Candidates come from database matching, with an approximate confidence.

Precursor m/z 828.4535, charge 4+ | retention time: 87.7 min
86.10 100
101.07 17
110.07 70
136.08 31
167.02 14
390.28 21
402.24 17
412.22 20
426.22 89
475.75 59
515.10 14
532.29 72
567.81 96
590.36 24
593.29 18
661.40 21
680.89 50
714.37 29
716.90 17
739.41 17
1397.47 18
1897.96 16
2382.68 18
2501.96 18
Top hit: [iTRAQ4plex]-GNGVNQHVLAILAADQQADLSQLASHIGGLR
Assignment confidence: 0.90
Mods: an iTRAQ 4-plex tag on the N-terminus
Chemical formula: C139[13C]3H236N45[15N]O45
Calculated mass: 3309.7664 Da
Matched intensity: 71%
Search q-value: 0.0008
Order not fixed by the main ion series: G1-Q6, A13-A24, S25-I27, G28-R31
Identified fragments: 402.24 -> y4, 739.41 -> y7, 714.37 -> b6, 426.22 -> b7++, 475.75 -> b8++, 532.29 -> b9++, 567.81 -> b10++, 680.89 -> b12++, 86.10 -> Imm-L/I, 101.07 -> Imm-Q, 110.07 -> Imm-H

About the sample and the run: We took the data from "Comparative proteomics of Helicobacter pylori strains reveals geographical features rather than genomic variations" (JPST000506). Recorded for this sample: organism: Helicobacter pylori. Protease for the digest: trypsin.